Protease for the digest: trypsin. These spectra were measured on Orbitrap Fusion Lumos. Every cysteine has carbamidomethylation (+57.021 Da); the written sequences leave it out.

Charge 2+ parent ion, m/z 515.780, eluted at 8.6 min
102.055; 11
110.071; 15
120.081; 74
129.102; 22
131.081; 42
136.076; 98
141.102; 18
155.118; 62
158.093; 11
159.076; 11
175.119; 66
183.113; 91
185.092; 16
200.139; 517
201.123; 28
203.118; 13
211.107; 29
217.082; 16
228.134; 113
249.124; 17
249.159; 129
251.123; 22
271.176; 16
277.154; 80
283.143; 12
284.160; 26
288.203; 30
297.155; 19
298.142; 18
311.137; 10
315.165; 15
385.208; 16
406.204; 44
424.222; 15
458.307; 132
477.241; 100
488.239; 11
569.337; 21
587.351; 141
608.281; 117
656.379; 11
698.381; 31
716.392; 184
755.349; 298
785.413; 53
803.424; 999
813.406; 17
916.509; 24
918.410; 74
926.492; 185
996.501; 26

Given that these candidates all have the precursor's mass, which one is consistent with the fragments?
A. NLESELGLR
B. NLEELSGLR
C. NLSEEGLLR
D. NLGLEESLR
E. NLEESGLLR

C.

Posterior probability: 99%
Peak identities: 803.424 y_7, 200.139 a_2, 716.392 y_6, 587.351 y_5, 458.307 y_4, 228.134 b_2, 183.113 int LS-H2O, 175.119 y_1, 785.413 y_7-H2O, 698.381 y_6-H2O, 288.203 y_2, 211.107 b_2-NH3, 201.123 int LS, 916.509 y_8, 569.337 y_5-H2O, 297.155 b_3-H2O, 298.142 b_3-NH3, 217.082 int SE, 271.176 y_2-NH3, 315.165 b_3, 158.093 y_1-NH3, 102.055 immonium E